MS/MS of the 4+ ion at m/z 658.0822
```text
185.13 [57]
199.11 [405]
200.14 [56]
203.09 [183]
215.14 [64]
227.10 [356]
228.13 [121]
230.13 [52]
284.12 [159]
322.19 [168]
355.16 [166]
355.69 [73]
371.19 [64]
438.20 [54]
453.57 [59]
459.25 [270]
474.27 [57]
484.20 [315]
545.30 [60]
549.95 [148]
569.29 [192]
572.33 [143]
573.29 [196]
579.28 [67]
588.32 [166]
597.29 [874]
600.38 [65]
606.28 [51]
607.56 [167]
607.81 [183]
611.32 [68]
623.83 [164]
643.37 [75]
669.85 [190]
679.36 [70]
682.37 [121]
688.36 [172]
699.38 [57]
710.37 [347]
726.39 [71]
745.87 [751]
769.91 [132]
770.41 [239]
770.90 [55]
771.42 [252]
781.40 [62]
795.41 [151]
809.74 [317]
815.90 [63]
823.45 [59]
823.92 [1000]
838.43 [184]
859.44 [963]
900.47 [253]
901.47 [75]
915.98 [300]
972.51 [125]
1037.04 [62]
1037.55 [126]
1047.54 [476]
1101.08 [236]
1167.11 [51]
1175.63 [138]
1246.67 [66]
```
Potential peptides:
1) AMPEGAELLAGVDEAKFEQALHFR [99%]
Mods: none; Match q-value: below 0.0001; Source protein: Mur ligase (Pden_2410, A1B4Q4); Residues: 483-506
Assignments:
823.92: y14(2+)
859.44: y15(2+)
597.29: internal-PEGAEL
745.87: y12(2+)
1047.54: y8
199.11: internal-PE-CO
227.10: internal-PE
809.74: y22(3+)
484.20: internal-PEGAE
915.98: y16(2+)
459.25: y3
900.47: y7
771.42: y6
1101.08: y20(2+)
573.29: y15(3+)
607.81: y22(4+) iso1
203.09: b2
688.36: y11(2+)
322.19: y2
607.56: y22(4+)
588.32: y9(2+)
355.16: internal-PEGA
623.83: y10(2+)
284.12: internal-PEG
795.41: y13(2+)
572.33: y4
1175.63: y9
1037.55: y18(2+) iso1
972.51: y17(2+)
228.13: internal-AGV
643.37: y5
679.36: y11-H2O(2+)
1246.67: y10
371.19: internal-GAEL
1037.04: y18(2+)
185.13: internal-LA
200.14: internal-AK
230.13: y3(2+)

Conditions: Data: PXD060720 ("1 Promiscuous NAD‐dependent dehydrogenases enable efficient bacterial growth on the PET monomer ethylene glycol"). The sample was prepared from Paracoccus denitrificans SD1. Cell pellets lysed in detergent with heat and sonication, reduced (TCEP), alkylated (iodoacetamide), SP3 cleanup and tryptic digest, C18 desalting; nanoLC C18 reversed-phase, Orbitrap, data-independent acquisition. Sample details: material: cells. Digested with trypsin. The fragmentation method was HCD, and the measurements were made on Orbitrap Exploris 480.